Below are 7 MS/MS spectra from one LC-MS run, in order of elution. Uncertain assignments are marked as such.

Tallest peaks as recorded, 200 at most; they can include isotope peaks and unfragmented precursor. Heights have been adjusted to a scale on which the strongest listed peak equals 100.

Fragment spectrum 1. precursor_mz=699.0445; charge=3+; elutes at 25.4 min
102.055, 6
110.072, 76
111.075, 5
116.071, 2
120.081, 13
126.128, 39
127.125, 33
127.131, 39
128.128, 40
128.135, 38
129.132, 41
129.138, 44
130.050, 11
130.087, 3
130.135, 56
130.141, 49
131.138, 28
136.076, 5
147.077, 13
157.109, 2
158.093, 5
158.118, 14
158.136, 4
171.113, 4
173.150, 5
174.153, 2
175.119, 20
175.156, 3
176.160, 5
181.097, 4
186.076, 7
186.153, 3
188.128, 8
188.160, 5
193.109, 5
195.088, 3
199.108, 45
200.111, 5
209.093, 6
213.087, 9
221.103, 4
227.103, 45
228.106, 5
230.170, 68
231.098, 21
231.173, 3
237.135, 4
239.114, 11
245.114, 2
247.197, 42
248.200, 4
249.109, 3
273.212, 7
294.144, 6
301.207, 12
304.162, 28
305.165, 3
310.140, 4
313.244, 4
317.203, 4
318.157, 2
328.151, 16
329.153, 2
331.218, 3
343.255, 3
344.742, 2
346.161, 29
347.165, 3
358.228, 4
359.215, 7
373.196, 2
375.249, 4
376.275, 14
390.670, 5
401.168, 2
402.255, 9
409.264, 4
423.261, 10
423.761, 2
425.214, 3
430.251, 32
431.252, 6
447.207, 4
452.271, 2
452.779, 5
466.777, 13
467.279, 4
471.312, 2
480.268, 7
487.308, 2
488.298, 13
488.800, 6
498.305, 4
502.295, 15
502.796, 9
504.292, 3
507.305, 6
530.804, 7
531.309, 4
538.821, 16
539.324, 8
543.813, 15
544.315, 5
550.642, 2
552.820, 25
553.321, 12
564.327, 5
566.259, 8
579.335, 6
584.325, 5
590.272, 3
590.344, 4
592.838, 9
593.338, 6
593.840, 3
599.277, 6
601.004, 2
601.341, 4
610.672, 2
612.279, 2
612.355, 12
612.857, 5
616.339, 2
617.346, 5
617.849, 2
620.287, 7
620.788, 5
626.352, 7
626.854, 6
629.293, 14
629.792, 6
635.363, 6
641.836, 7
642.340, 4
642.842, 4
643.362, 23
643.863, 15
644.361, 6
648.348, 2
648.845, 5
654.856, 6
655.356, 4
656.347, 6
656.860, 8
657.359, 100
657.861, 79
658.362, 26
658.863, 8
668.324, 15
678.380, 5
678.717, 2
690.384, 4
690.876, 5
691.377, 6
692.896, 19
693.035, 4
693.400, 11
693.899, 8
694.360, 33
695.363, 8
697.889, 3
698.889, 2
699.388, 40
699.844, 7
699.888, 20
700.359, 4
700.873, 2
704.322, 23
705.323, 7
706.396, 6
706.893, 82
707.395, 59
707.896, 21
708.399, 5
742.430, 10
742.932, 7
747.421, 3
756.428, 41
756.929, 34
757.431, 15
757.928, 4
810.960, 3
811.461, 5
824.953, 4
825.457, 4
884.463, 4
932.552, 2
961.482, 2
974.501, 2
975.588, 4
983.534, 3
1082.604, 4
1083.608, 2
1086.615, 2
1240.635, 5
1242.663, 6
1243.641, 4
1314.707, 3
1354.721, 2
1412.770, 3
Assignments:
y2: 249.109
y3: 346.161
y4: 447.207
b1: 301.207
b2: 430.251
b4: 656.347
b5 2+: 507.305
b6 2+: 564.327
b7 2+: 592.838
b8 2+: 657.359
b9: 1412.770
b9 2+: 706.893
b10 2+: 756.428
b11 2+: 824.953
y1-H2O: 102.055
y2-H2O: 231.098
y3-H2O: 328.151
y5-H2O: 566.259
b5-H2O 2+: 498.305
b7-NH3 2+: 584.325
b8-H2O 2+: 648.348
b8-NH3 2+: 648.845
b10-H2O 2+: 747.421
a1: 273.212
a2: 402.255
precursor-H2O 3+: 693.035
internal PEK[TMT6plex]NGE: 884.463
imm(H): 110.072
intact tag: 230.170
reporter ion: 126.128
reporter ion: 127.125
reporter ion: 127.131
reporter ion: 128.128
reporter ion: 128.135
reporter ion: 129.132
reporter ion: 129.138
reporter ion: 130.135
reporter ion: 130.141
reporter ion: 131.138
imm(H) isotope: 111.075
intact tag isotope: 231.173
y3-H2O isotope: 329.153
y3 isotope: 347.165
b2 isotope: 431.252
b7 2+ isotope: 593.338
b7 2+ 2nd isotope: 593.840
b8 2+ isotope: 657.861
b8 2+ 2nd isotope: 658.362
b8 2+ 3rd isotope: 658.863
b9 2+ isotope: 707.395
b9 2+ 2nd isotope: 707.896
b9 2+ 3rd isotope: 708.399
b10 2+ isotope: 756.929
b10 2+ 2nd isotope: 757.431
b10 2+ 3rd isotope: 757.928
b11 2+ isotope: 825.457
Top candidate: [TMT6plex]-AEPEK[TMT6plex]NGEVVHTPET, 99%
Species: Mus musculus

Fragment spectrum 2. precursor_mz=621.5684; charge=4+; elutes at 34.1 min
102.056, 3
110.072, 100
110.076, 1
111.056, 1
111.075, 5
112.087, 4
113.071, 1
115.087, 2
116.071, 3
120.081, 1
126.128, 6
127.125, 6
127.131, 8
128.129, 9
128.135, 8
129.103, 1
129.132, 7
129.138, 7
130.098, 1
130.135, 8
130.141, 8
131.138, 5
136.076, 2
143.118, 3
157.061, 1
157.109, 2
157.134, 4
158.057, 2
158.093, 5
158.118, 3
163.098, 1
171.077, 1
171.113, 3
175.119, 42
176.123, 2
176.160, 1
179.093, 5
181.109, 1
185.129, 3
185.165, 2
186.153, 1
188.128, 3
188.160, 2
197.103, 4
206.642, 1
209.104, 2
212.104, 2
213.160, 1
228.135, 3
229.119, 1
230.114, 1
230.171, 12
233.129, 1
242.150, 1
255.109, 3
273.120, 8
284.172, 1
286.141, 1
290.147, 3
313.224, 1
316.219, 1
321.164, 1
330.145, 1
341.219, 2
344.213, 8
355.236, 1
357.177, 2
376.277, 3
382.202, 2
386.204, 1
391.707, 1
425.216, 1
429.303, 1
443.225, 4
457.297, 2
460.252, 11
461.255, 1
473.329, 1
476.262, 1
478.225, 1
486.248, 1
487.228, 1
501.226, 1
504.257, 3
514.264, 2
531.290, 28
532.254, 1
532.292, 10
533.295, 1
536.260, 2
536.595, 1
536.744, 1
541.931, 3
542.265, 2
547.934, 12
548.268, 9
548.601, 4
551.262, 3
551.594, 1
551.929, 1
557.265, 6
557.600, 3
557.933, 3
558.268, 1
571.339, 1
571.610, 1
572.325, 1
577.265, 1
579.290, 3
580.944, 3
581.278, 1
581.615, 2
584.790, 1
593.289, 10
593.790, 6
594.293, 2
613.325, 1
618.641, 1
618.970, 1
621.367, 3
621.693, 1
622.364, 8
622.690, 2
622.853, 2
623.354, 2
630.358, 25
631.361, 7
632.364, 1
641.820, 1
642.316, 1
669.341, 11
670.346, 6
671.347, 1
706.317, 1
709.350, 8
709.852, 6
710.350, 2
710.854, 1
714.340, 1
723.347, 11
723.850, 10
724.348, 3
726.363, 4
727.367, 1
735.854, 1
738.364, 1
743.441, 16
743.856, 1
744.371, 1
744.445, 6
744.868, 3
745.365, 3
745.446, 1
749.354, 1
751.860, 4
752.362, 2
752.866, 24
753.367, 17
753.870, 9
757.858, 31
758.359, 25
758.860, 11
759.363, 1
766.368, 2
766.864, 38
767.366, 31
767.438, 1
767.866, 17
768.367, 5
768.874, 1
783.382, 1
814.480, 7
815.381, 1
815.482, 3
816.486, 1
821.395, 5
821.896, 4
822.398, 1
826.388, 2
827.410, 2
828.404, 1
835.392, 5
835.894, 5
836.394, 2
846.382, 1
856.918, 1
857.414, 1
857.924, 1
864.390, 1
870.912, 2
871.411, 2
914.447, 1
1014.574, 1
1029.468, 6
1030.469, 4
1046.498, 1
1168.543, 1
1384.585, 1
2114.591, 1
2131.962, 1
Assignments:
y1: 175.119
y2: 290.147
y4: 460.252
y5: 531.290
y6: 630.358
y7: 743.441
y8: 814.480
b1: 344.213
b2: 457.297
b3: 572.325
b4: 669.341
b5: 726.363
b6: 827.410
b7: 914.447
b8: 1029.468
b9 2+: 593.289
b10 2+: 641.820
b11 2+: 723.347
b12 2+: 766.864
b13 2+: 835.392
b13 3+: 557.265
b14 2+: 870.912
b14 3+: 580.944
b15 3+: 618.641
y1-H2O: 157.109
y1-NH3: 158.093
y2-NH3: 273.120
y3-NH3: 386.204
y4-NH3: 443.225
y5-NH3: 514.264
y6-NH3: 613.325
b9-NH3: 1168.543
b11-H2O 2+: 714.340
b12-H2O 2+: 757.858
b13-H2O 2+: 826.388
a1: 316.219
a2: 429.303
internal VA-CO: 143.118
internal AL-CO: 157.134
internal VA: 171.113
internal HA-CO: 181.109
internal AL: 185.129
internal LV-CO: 185.165
internal HA: 209.104
internal LV: 213.160
internal VAG: 228.135
internal ID: 229.119
internal AGI: 242.150
internal GID: 286.141
internal LVAG: 341.219
internal ALVA: 355.236
internal AGID: 357.177
internal RPYS: 504.257
internal DRPY: 532.254
imm(H): 110.072
imm(R-NH3): 112.087
imm(Y): 136.076
intact tag: 230.171
reporter ion: 126.128
reporter ion: 127.125
reporter ion: 127.131
reporter ion: 128.129
reporter ion: 128.135
reporter ion: 129.132
reporter ion: 129.138
reporter ion: 130.135
reporter ion: 130.141
reporter ion: 131.138
imm(H) isotope: 111.075
y1 isotope: 176.123
y4 isotope: 461.255
y5 isotope: 532.292
y5 2nd isotope: 533.295
b13 3+ isotope: 557.600
b13 3+ 2nd isotope: 557.933
b13 3+ 3rd isotope: 558.268
b14 3+ isotope: 581.278
b14 3+ 2nd isotope: 581.615
b9 2+ isotope: 593.790
b9 2+ 2nd isotope: 594.293
b15 3+ isotope: 618.970
y6 isotope: 631.361
y6 2nd isotope: 632.364
b10 2+ isotope: 642.316
b4 isotope: 670.346
b4 2nd isotope: 671.347
b11 2+ isotope: 723.850
b11 2+ 2nd isotope: 724.348
b5 isotope: 727.367
y7 isotope: 744.445
y7 2nd isotope: 745.446
b12-H2O 2+ isotope: 758.359
b12-H2O 2+ 2nd isotope: 758.860
b12-H2O 2+ 3rd isotope: 759.363
b12 2+ isotope: 767.366
b12 2+ 2nd isotope: 767.866
b12 2+ 3rd isotope: 768.367
y8 isotope: 815.482
y8 2nd isotope: 816.486
b13 2+ isotope: 835.894
b13 2+ 2nd isotope: 836.394
b14 2+ isotope: 871.411
b8 isotope: 1030.469
Top candidate: [TMT6plex]-NIDD[Dehydrated]GTSDRPYSHALVAGIDR, 45%; else [TMT6plex]-NID[Dehydrated]DGTSDRPYSHALVAGIDR, 45%
Species: Mus musculus

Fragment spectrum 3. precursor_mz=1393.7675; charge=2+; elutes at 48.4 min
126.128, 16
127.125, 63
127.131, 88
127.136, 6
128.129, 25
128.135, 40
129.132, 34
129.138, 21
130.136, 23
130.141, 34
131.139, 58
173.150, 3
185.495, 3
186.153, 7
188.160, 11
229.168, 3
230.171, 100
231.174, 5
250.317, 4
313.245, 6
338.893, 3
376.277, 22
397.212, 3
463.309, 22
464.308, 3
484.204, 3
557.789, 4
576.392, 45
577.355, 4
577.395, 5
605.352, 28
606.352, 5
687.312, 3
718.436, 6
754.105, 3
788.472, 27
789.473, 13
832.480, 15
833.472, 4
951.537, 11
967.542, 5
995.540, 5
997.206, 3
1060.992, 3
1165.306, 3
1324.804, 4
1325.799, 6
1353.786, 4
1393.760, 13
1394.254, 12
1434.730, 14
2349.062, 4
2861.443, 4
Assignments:
y1: 376.277
y2: 463.309
y3: 576.392
y5: 788.472
y6: 951.537
y10: 1434.730
b2: 605.352
b3: 718.436
b4: 832.480
b5: 995.540
a2: 577.355
a5: 967.542
precursor 2+: 1393.760
internal PQEE: 484.204
intact tag: 230.171
reporter ion: 126.128
reporter ion: 127.125
reporter ion: 127.131
reporter ion: 127.136
reporter ion: 128.129
reporter ion: 128.135
reporter ion: 129.132
reporter ion: 129.138
reporter ion: 130.136
reporter ion: 130.141
reporter ion: 131.139
intact tag isotope: 231.174
y2 isotope: 464.308
y3 isotope: 577.395
b2 isotope: 606.352
y5 isotope: 789.473
precursor 2+ isotope: 1394.254
Top candidate: [TMT6plex]-FK[Succinyl]LNYK[TMT6plex]PQEEYPDLSK[TMT6plex], 90%
Species: Mus musculus

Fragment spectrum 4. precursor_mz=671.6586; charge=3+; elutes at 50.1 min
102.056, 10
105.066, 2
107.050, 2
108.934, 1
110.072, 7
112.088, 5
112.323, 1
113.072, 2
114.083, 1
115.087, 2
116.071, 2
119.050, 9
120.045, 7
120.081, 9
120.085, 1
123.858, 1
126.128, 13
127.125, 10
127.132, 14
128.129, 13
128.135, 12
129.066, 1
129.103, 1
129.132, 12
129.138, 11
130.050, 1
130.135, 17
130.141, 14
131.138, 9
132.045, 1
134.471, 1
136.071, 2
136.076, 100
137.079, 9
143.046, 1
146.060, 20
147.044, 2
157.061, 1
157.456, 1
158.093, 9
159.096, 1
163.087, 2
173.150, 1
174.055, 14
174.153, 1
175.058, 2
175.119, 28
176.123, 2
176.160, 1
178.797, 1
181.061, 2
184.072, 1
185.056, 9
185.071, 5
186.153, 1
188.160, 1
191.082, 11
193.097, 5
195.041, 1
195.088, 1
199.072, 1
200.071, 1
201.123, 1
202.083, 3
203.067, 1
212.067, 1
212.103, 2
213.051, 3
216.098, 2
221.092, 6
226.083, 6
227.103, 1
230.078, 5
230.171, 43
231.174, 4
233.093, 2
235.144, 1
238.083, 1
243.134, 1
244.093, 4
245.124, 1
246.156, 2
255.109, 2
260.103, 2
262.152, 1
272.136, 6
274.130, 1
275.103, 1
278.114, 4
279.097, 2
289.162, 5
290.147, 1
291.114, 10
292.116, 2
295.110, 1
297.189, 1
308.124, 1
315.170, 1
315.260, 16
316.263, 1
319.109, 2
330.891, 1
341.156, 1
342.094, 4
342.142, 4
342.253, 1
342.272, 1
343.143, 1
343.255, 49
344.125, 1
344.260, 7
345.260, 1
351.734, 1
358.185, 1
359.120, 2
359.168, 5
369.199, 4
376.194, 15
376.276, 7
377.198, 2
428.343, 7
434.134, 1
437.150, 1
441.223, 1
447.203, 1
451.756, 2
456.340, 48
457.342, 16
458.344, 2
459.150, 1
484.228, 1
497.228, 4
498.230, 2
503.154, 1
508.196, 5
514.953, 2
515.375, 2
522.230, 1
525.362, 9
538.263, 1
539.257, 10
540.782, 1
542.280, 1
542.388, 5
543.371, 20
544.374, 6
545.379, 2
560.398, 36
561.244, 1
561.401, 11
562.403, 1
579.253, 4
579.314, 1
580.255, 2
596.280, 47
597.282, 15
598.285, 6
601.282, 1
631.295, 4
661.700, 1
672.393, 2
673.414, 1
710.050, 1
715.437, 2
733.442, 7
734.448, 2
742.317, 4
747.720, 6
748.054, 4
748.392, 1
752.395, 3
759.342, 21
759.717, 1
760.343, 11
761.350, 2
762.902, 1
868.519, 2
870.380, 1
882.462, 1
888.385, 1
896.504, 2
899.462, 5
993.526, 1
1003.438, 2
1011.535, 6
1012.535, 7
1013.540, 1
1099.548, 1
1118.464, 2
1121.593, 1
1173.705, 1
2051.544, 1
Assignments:
y1: 175.119
y2: 289.162
y3: 376.194
y4: 539.257
y5: 596.280
y6: 759.342
y7: 888.385
b1: 343.255
b2: 456.340
b3: 543.371
b4: 733.442
b5: 896.504
b6: 1011.535
y1-NH3: 158.093
y2-NH3: 272.136
y3-H2O: 358.185
y3-NH3: 359.168
y4-NH3: 522.230
y5-NH3: 579.253
y6-NH3: 742.317
y7-H2O: 870.380
b3-H2O: 525.362
b4-H2O: 715.437
b6-H2O: 993.526
a1: 315.260
a2: 428.343
a3: 515.375
a5: 868.519
internal SN-H2O: 184.072
internal YG-CO: 193.097
internal IS: 201.123
internal SN: 202.083
internal NE-CO: 216.098
internal YG: 221.092
internal NE-H2O: 226.083
internal DN: 230.078
internal NE: 244.093
internal SW[Trp->Kynurenin]-H2O: 260.103
internal SW[Trp->Kynurenin]: 278.114
internal YD: 279.097
internal GYS: 308.124
internal DNE: 359.120
imm(E): 102.056
imm(R-NH3): 112.088
imm(Y): 136.076
intact tag: 230.171
reporter ion: 126.128
reporter ion: 127.125
reporter ion: 127.132
reporter ion: 128.129
reporter ion: 128.135
reporter ion: 129.132
reporter ion: 129.138
reporter ion: 130.135
reporter ion: 130.141
reporter ion: 131.138
imm(Y) isotope: 137.079
y1-NH3 isotope: 159.096
y1 isotope: 176.123
intact tag isotope: 231.174
a1 isotope: 316.263
b1 isotope: 344.260
b1 2nd isotope: 345.260
y3 isotope: 377.198
b2 isotope: 457.342
b2 2nd isotope: 458.344
b3 isotope: 544.374
b3 2nd isotope: 545.379
y5-NH3 isotope: 580.255
y5 isotope: 597.282
y5 2nd isotope: 598.285
b4 isotope: 734.448
y6 isotope: 760.343
y6 2nd isotope: 761.350
b6 isotope: 1012.535
b6 2nd isotope: 1013.540
Top candidate: [TMT6plex]-LISW[Trp->Kynurenin]YDNEYGYSNR, 90%

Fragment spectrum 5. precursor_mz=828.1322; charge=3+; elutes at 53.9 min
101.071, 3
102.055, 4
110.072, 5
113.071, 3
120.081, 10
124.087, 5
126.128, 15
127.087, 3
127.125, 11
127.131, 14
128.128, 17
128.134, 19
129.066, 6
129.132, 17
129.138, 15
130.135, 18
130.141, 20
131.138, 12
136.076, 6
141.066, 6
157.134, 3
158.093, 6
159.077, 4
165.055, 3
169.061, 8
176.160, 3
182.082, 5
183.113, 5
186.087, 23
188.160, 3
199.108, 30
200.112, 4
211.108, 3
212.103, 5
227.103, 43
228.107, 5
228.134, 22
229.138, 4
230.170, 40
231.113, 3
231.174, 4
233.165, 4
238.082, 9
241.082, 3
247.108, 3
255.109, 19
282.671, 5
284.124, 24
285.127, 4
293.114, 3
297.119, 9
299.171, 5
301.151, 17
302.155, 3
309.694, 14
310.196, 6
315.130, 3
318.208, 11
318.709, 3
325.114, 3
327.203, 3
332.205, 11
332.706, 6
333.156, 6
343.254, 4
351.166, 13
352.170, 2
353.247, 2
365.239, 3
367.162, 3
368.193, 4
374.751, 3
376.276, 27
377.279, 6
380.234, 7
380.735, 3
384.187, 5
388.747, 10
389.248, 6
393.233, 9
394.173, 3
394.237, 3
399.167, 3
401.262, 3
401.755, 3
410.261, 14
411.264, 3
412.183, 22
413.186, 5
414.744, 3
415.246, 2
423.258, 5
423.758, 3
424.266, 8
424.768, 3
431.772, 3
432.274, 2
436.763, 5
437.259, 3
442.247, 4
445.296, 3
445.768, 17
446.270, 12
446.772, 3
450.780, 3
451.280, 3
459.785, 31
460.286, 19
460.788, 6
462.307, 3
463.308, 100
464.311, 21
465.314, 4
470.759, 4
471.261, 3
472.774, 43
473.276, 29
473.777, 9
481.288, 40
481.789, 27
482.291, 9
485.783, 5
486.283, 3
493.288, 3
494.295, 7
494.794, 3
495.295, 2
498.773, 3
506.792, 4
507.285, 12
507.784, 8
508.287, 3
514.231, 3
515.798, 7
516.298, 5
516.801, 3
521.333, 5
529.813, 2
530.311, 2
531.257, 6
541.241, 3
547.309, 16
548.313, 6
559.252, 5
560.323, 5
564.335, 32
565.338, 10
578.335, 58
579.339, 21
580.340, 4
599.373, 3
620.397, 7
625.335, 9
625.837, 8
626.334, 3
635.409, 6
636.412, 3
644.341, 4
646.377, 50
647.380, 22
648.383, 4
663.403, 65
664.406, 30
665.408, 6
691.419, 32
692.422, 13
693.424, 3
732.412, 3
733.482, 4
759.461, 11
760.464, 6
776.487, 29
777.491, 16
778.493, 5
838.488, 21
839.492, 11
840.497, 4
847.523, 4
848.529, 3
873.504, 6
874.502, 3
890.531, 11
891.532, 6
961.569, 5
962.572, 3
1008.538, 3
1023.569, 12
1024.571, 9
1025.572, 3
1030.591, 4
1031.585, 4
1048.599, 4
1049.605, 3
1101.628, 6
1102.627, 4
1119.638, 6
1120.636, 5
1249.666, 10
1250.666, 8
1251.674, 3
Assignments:
y1: 376.276
y2: 463.308
y3: 578.335
y4: 691.419
y5: 838.488
y7: 1023.569
y9: 1249.666
y9 2+: 625.335
b1: 393.233
b5: 890.531
b5 2+: 445.768
b6: 961.569
b6 2+: 481.288
b7: 1048.599
b8: 1119.638
b8 2+: 560.323
y2-H2O: 445.296
b5-NH3: 873.504
b5-H2O 2+: 436.763
b5-NH3 2+: 437.259
b6-NH3 2+: 472.774
b7-H2O: 1030.591
b7-H2O 2+: 515.798
b8-H2O: 1101.628
a1: 365.239
internal PEG: 284.124
internal EGQ-H2O: 297.119
internal EGQ: 315.130
internal GQF: 333.156
internal PEGQ: 412.183
internal PEGQF: 559.252
imm(Q): 101.071
imm(E): 102.055
imm(F): 120.081
imm(Y): 136.076
intact tag: 230.170
reporter ion: 126.128
reporter ion: 127.125
reporter ion: 127.131
reporter ion: 128.128
reporter ion: 128.134
reporter ion: 129.132
reporter ion: 129.138
reporter ion: 130.135
reporter ion: 130.141
reporter ion: 131.138
intact tag isotope: 231.174
internal PEG isotope: 285.127
y1 isotope: 377.279
b1 isotope: 394.237
internal PEGQ isotope: 413.186
b5 2+ isotope: 446.270
b5 2+ 2nd isotope: 446.772
y2 isotope: 464.311
y2 2nd isotope: 465.314
b6-NH3 2+ isotope: 473.276
b6-NH3 2+ 2nd isotope: 473.777
b6 2+ isotope: 481.789
b6 2+ 2nd isotope: 482.291
b7-H2O 2+ isotope: 516.298
b7-H2O 2+ 2nd isotope: 516.801
y3 isotope: 579.339
y3 2nd isotope: 580.340
y9 2+ isotope: 625.837
y9 2+ 2nd isotope: 626.334
y4 isotope: 692.422
y4 2nd isotope: 693.424
y5 isotope: 839.492
y5 2nd isotope: 840.497
b5-NH3 isotope: 874.502
b5 isotope: 891.532
b6 isotope: 962.572
y7 isotope: 1024.571
y7 2nd isotope: 1025.572
b7-H2O isotope: 1031.585
b7 isotope: 1049.605
b8-H2O isotope: 1102.627
b8 isotope: 1120.636
y9 isotope: 1250.666
y9 2nd isotope: 1251.674
Top candidate: [TMT6plex]-YRILN[Deamidated]ASAIPEGQFIDSK[TMT6plex] picked at isotope +1, 85%; else anything else, 15%
Species: Mus musculus

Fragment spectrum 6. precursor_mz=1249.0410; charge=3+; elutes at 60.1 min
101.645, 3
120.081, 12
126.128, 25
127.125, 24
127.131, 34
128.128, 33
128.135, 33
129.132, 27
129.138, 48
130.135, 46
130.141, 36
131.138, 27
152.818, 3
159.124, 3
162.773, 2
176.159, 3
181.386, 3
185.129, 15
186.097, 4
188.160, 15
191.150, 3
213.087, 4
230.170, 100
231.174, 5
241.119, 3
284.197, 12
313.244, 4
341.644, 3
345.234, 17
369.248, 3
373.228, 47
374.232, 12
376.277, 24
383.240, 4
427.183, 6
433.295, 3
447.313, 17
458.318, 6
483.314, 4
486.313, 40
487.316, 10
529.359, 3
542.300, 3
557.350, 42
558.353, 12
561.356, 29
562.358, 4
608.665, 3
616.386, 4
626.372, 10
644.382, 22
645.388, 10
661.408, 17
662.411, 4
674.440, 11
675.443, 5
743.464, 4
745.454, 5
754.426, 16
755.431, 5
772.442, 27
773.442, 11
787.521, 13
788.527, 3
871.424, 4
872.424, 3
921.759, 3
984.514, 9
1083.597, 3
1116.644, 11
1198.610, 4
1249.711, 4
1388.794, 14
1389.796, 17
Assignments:
y1: 376.277
y2: 447.313
y3: 561.356
y4: 674.440
y5: 787.521
y10: 1388.794
b1: 373.228
b2: 486.313
b3: 557.350
b4: 644.382
b5: 772.442
b7: 984.514
b8: 1083.597
b9: 1198.610
b4-H2O: 626.372
b5-H2O: 754.426
a1: 345.234
a2: 458.318
a3: 529.359
a4: 616.386
internal LA: 185.129
internal PD: 213.087
internal PE[Methyl]: 241.119
internal PDVD: 427.183
imm(F): 120.081
intact tag: 230.170
reporter ion: 126.128
reporter ion: 127.125
reporter ion: 127.131
reporter ion: 128.128
reporter ion: 128.135
reporter ion: 129.132
reporter ion: 129.138
reporter ion: 130.135
reporter ion: 130.141
reporter ion: 131.138
intact tag isotope: 231.174
b1 isotope: 374.232
b2 isotope: 487.316
b3 isotope: 558.353
y3 isotope: 562.358
b4 isotope: 645.388
y4 isotope: 675.443
b5-H2O isotope: 755.431
b5 isotope: 773.442
y5 isotope: 788.527
y10 isotope: 1389.796
Top candidate: [TMT6plex]-E[Methyl]LASQPDVDGFLVGGASLK[TMT6plex]PE[Methyl]FVDIINAK[TMT6plex], 70%; else [TMT6plex]-E[Methyl]LASQPDVDGFLVGGASLK[TMT6plex]PEFVD[Methyl]IINAK[TMT6plex], 20%
Species: Mus musculus

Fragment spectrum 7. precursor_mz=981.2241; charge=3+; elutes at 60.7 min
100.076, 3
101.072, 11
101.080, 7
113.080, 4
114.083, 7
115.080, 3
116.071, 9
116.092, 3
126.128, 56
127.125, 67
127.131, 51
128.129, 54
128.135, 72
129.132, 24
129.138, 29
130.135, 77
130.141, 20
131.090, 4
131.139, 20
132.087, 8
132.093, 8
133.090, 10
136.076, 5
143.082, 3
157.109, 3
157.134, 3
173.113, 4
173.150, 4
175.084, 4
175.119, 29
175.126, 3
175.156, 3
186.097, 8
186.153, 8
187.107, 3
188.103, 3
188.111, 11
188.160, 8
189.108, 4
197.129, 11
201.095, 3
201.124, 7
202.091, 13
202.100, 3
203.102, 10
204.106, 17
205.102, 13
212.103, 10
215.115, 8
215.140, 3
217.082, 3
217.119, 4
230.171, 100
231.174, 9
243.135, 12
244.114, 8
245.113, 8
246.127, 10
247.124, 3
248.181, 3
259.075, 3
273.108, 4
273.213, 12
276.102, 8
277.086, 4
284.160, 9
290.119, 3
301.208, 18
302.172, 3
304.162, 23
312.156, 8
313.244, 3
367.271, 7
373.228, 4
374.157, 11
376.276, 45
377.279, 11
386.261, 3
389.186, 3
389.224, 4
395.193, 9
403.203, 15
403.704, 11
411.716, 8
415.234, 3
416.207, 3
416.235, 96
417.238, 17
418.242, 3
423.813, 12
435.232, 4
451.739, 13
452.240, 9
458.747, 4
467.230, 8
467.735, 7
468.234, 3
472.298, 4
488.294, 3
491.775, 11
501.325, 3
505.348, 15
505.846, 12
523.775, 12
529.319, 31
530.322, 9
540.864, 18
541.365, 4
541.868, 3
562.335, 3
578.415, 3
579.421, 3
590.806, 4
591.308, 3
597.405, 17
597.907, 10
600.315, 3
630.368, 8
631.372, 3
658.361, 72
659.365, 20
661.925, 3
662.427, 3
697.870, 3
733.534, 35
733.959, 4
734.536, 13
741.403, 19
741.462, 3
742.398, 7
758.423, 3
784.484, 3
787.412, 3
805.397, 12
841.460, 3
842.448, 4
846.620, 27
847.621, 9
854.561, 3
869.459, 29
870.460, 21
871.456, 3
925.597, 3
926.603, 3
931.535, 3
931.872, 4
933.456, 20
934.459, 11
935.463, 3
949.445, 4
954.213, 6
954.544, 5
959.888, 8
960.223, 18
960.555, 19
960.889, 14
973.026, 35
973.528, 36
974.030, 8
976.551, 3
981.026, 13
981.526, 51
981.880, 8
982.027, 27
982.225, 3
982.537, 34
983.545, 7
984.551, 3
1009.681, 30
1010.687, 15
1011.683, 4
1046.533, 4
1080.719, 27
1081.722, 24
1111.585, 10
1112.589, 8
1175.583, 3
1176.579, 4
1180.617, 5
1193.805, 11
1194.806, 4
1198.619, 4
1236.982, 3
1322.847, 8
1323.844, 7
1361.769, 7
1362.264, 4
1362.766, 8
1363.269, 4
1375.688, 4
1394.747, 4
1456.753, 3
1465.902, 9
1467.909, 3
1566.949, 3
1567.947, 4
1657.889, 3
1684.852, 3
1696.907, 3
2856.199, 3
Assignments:
y1: 376.276
y2: 733.534
y2 2+: 367.271
y3: 846.620
y3 2+: 423.813
y4: 1009.681
y4 2+: 505.348
y5: 1080.719
y5 2+: 540.864
y6: 1193.805
y6 2+: 597.405
y7: 1322.847
y7 2+: 661.925
b5: 805.397
b6: 933.456
b7: 1046.533
b8: 1175.583
b10: 1375.688
imm(Q): 101.072
imm(Y): 136.076
intact tag: 230.171
reporter ion: 126.128
reporter ion: 127.125
reporter ion: 127.131
reporter ion: 128.129
reporter ion: 128.135
reporter ion: 129.132
reporter ion: 129.138
reporter ion: 130.135
reporter ion: 130.141
reporter ion: 131.139
intact tag isotope: 231.174
y1 isotope: 377.279
y4 2+ isotope: 505.846
y5 2+ isotope: 541.365
y5 2+ 2nd isotope: 541.868
y6 2+ isotope: 597.907
y7 2+ isotope: 662.427
y2 isotope: 734.536
y3 isotope: 847.621
b6 isotope: 934.459
b6 2nd isotope: 935.463
y4 isotope: 1010.687
y4 2nd isotope: 1011.683
y5 isotope: 1081.722
b8 isotope: 1176.579
y6 isotope: 1194.806
y7 isotope: 1323.844
Top candidate: [TMT6plex]-SDLEMQIESLNEELAYLK[TMT6plex]K[TMT6plex] picked at isotope +1, 85%; else anything else, 15%
Species: Mus musculus

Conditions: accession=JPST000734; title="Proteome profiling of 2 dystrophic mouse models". Sample origin: Mus musculus. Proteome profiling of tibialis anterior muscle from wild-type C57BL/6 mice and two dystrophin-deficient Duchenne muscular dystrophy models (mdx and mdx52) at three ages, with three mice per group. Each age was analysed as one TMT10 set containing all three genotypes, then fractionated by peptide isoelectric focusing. Experimental condition: strain: C57BL/6 background; material: tibialis anterior muscle; health: mixed: healthy and Duchenne muscular dystrophy models; time: 80 weeks of age; multiplexed genotypes: wild type, mdx, mdx52 (3 mice each); fraction: IEF fraction 45. Enzymatic digestion was performed using trypsin. Spectra from Q Exactive, fragmentation method HCD.